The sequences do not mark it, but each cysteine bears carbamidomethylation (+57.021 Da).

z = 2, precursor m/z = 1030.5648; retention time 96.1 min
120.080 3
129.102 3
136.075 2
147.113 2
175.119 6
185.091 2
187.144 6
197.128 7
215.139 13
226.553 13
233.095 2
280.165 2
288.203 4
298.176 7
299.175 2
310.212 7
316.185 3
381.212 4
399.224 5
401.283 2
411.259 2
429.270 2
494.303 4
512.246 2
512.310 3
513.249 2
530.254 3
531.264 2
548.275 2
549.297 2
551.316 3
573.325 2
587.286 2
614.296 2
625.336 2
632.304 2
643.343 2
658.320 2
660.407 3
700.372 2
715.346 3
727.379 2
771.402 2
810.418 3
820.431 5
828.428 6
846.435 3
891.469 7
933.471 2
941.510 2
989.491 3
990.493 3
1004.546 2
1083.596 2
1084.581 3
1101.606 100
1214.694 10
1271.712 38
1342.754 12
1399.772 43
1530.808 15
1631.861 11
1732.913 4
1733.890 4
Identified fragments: y1 at 175.119, y2 at 288.203, y3 at 401.283, y6 at 660.407, y7 at 820.431, y8 at 891.469, y9 at 1004.546, y10 at 1101.606, y10^2 at 551.316, y11 at 1214.694, y12 at 1271.712, y13 at 1342.754, y14 at 1399.772, y15 at 1530.808, y16 at 1631.861, y17 at 1732.913, b2 at 215.139, b4 at 429.270, b9 at 846.435, y10-18 at 1083.596, y10-17 at 1084.581, b2-18 at 197.128, b3-18 at 310.212, b4-18 at 411.259, b5-18 at 512.310, b6-18 at 643.343, b7-18 at 700.372, b8-18 at 771.402, b9-18 at 828.428, b10-18 at 941.510, a2 at 187.144, int(TM) at 233.095, int(TLT-18) at 298.176, int(TLT) at 316.185
Sequence: ITLTTMGAGLPLACSTAILR
Est. probability: 99%
Competing matches: none
Modified residues: only the fixed ones
Intensity explained: 79%
Bonds covered: 16 of 19
Protein match: Tetratricopeptide repeat protein (Ferpe_1788, H9UE98)
Position in protein: 416-435
Taxon: Fervidobacterium pennivorans
Order not fixed by the main ion series: I1-T2, S15-A17

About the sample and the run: The sample was prepared from Fervidobacterium pennivorans DSM 9078. Experimental condition: strain: DSM 9078; genome: CP003260. Enzyme: trypsin. Note that the instrument was Orbitrap Exploris 480.